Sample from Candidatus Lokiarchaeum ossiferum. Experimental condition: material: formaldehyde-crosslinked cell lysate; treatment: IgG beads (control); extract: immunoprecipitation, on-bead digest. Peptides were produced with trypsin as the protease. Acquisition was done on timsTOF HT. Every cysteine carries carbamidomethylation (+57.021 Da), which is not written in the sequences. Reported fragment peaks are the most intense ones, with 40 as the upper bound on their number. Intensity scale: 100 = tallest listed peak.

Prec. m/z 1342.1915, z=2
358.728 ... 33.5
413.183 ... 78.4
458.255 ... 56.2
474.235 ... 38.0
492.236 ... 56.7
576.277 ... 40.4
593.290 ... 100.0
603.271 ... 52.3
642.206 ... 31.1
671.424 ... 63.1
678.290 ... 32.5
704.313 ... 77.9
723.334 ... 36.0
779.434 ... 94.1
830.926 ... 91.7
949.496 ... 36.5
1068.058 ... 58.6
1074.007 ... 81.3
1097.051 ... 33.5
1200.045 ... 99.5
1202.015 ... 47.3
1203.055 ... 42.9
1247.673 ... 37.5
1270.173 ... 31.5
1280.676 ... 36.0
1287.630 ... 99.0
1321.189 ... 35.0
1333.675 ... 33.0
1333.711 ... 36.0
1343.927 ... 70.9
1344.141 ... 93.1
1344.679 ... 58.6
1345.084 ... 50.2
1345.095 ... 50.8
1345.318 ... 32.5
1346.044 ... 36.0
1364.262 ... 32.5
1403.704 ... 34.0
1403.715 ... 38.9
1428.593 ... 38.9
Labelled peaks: 779.434 y7, 1280.676 y12, 1270.173 y23++, 492.236 b4, 593.290 b5, 1403.704 b12, 474.235 b4-H2O, 704.313 b6-H2O, 1333.675 prec-NH3++
Match: [Carbamyl]-TFTVTEKPEVIDASELTPAVTTYK
Confidence in the match: very low
Observed mass: 2682.368 Da